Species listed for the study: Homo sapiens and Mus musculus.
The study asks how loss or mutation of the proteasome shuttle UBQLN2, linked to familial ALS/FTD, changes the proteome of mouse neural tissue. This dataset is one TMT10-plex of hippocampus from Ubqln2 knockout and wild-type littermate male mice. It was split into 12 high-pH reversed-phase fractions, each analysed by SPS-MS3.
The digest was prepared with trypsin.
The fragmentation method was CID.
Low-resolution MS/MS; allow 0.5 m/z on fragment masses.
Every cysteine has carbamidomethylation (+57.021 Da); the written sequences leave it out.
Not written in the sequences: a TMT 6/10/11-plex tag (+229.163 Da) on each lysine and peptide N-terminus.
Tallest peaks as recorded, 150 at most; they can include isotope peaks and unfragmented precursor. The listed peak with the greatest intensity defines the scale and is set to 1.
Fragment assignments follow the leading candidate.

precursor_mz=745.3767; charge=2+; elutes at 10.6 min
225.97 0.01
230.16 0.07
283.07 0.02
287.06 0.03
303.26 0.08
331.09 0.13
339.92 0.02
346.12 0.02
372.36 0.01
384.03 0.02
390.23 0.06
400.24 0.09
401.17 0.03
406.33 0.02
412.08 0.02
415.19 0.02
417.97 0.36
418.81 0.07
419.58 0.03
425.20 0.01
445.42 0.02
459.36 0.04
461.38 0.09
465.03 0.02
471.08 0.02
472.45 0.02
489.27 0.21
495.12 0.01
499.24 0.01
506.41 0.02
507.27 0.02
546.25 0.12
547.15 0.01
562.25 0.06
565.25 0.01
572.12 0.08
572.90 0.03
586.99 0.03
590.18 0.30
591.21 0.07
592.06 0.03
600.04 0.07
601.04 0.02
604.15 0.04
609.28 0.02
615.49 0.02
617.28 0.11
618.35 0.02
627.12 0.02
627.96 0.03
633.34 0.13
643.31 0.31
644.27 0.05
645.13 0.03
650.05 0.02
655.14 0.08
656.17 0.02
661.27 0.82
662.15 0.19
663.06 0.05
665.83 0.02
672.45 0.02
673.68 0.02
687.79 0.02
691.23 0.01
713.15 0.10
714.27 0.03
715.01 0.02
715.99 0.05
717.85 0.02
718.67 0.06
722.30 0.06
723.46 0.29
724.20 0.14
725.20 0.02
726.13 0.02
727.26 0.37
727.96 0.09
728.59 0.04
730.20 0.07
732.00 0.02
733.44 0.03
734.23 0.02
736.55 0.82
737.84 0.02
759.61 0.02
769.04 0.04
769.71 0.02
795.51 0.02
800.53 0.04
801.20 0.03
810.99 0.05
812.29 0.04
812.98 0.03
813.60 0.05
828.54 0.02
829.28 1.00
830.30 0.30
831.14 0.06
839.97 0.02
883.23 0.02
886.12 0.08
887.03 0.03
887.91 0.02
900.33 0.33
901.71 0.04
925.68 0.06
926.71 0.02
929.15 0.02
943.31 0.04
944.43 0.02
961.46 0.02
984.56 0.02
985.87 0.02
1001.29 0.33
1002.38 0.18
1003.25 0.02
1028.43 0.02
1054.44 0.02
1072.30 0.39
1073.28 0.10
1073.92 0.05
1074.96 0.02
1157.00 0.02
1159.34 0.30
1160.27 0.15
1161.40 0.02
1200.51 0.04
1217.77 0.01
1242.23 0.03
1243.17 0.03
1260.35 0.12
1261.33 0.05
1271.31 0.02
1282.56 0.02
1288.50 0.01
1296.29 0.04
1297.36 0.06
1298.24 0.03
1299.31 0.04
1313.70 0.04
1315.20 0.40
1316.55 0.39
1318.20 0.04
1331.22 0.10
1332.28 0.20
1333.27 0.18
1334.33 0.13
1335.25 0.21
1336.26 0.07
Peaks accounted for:
331.09: b1
390.23: a2
417.97: y3 or b2
489.27: b3
562.25: a4
572.12: b4-H2O
590.18: b4
591.21: b4 isotope
604.15: y5
633.34: a5
643.31: b5-H2O
644.27: b5-H2O isotope
661.27: y6 or b5
736.55: precursor-H2O++
829.28: y8 or b7
900.33: y9
943.31: b9
944.43: b9 isotope
1001.29: y10
1002.38: y10 isotope
1072.30: y11
1073.28: y11 isotope
1159.34: y12
1160.27: y12 isotope
1200.51: b11
Top candidate: TSATAPAGGEQDR (confidence 0.99)
Molecular formula: C57[13C]4H101N18[15N]O24 | Calculated mass: 1488.7371 Da | Precursor error: +1.1 ppm | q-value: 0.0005 | Protein's organism: Mus musculus | Measured neutral mass: 1488.739 Da | Order taken from the database: A5-G8, E10-Q11, D12-R13